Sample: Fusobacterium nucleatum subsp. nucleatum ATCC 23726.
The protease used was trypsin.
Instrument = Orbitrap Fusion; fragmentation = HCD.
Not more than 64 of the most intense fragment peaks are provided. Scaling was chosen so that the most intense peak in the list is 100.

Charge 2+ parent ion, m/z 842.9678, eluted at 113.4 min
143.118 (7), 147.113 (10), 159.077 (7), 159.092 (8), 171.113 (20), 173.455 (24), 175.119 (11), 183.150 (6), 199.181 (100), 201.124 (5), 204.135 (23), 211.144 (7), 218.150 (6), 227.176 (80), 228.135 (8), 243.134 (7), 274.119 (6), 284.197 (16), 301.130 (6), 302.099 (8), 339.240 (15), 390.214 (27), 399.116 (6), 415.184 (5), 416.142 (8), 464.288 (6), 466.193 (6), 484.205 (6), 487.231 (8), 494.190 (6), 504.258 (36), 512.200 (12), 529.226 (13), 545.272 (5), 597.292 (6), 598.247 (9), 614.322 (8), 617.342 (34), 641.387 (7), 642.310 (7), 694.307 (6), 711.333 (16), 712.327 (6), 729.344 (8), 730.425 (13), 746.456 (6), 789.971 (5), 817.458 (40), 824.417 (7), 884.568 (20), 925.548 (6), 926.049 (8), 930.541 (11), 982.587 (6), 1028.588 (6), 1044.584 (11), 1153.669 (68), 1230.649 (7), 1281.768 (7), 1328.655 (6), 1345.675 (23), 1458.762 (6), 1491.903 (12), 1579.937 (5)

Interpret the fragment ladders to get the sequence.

The precursor, m/z 842.9678 with charge state 2+, has neutral mass 1683.921 Da.

Reading from the C-terminal end, the y series starts at water plus a proton (19.018):
y1 147.113: +128.095 = K
y2 204.135: +57.022 = G
y3 390.214: +186.079 = W
y4 504.258: +114.044 = N
y5 617.342: +113.084 = L/I
y6 730.425: +113.083 = L/I
y7 817.458: +87.033 = S
y8 930.541: +113.083 = L/I
y9 1044.584: +114.043 = N
y? 1230.649: +186.065 = a mass that would fit W, or A + D, or E + G
y? 1345.675: +115.026 = D
y? 1458.762: +113.087 = L/I
What is left from the last y ion to MH+: 226.17 = a gap consistent with L/I + L/I

Result: <gap 226.17>LD<gap 186.065>NLSLLNWGK, incomplete where a mass is shown. Read L as L or I.

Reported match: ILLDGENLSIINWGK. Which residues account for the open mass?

IL accounts for the 226.17 gap (calc. 226.168).
GE accounts for the 186.065 gap (calc. 186.064).
Calculated mass 1683.920 Da; observed 1683.921 Da.

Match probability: 0.99
Labelled peaks: 147.113 is y1, 159.092 is immonium W, 199.181 is a2, 201.124 is internal LS, 204.135 is y2, 227.176 is b2, 228.135 is internal NL, 301.130 is internal NW, 302.099 is internal DGE, 390.214 is y3, 415.184 is internal LDGE, 416.142 is internal DGEN, 487.231 is y4-NH3, 504.258 is y4, 617.342 is y5, 730.425 is y6, 817.458 is y7, 930.541 is y8, 1044.584 is y9, 1230.649 is y11, 1328.655 is y12-NH3, 1345.675 is y12, 1458.762 is y13